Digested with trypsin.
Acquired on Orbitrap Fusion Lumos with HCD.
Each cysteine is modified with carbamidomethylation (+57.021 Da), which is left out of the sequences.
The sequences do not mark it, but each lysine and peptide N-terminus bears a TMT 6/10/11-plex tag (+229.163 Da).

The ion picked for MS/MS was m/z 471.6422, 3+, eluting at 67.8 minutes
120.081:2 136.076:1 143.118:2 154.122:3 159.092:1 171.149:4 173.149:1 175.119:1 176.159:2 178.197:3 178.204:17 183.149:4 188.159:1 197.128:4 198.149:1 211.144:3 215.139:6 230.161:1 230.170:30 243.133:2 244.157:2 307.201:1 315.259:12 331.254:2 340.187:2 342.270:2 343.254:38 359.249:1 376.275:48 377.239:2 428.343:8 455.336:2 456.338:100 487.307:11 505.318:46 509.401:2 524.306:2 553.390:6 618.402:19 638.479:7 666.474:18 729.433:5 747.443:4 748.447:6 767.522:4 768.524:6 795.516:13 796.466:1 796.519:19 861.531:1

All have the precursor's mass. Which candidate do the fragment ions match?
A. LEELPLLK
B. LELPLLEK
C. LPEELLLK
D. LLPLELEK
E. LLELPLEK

The answer is D.

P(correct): 99%
Assigned peaks: 456.338 b2; 376.275 y1; 505.318 y2; 343.254 b1; 230.170 cleaved tag; 618.402 y3; 666.474 b4; 795.516 b5; 315.259 a1; 487.307 y2-H2O; 428.343 a2; 638.479 a4; 553.390 b3; 215.139 internal-LE-CO; 729.433 y4-H2O; 747.443 y4; 767.522 a5; 183.149 internal-LP-CO; 211.144 internal-LP; 340.187 internal-PLE; 244.157 y2-H2O(2+); 243.133 internal-LE; 359.249 y1-NH3